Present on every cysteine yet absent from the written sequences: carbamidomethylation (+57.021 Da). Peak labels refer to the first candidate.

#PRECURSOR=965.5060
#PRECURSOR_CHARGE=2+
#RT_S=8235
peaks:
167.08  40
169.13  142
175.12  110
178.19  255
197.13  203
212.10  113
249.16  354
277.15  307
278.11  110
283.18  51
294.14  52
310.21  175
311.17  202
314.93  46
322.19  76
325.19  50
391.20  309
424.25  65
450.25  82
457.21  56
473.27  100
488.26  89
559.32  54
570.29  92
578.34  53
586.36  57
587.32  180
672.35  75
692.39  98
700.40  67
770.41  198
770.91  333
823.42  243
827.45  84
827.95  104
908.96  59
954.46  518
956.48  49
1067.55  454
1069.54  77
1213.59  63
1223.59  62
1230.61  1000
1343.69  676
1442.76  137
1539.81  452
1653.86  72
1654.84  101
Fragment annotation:
* 175.12 = y1
* 322.19 = y2
* 450.25 = y3
* 578.34 = y4
* 692.39 = y5
* 823.42 = y6
* 954.46 = y7
* 1067.55 = y8
* 1230.61 = y9
* 1343.69 = y10
* 672.35 = y10++
* 1442.76 = y11
* 1539.81 = y12
* 770.41 = y12++
* 1653.86 = y13
* 908.96 = y14++
* 277.15 = b2
* 391.20 = b3
* 587.32 = b5
* 700.40 = b6
* 1213.59 = y9-NH3
* 570.29 = b5-NH3
* 249.16 = a2
* 559.32 = a5
* 169.13 = PV-CO internal
* 197.13 = PV internal
* 212.10 = NP internal
* 278.11 = YN internal
* 310.21 = PVI internal
* 311.17 = NPV internal
* 424.25 = NPVI internal
* 473.27 = PVIY internal
* 586.36 = PVIYI internal
* 770.91 = y12++ 13C
Top hit: IYNPVIYIMMNKQFR, 99%
Mods: none
Chemical formula: C90H140N22O21S2
Calculated monoisotopic mass: 1929.0005 Da
Explained intensity: 87%
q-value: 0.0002
Protein: Rhodopsin (RHO, P08100)
Position in protein: 300-314
Observed mass: 1928.997 Da
Specificity: one end was not made by the enzyme
Order not fixed by the main ion series: none

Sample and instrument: The sample originates from Homo sapiens. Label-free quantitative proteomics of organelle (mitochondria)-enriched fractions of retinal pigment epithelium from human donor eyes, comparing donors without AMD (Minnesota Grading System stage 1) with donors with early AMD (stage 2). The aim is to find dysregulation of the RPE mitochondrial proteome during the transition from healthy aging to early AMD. Experimental condition: material: retinal pigment epithelium, organelle-enriched fraction; clinical group: early AMD (Minnesota Grading System stage 2). Proteins were cut into peptides with trypsin. MS/MS acquired on Orbitrap Fusion Lumos.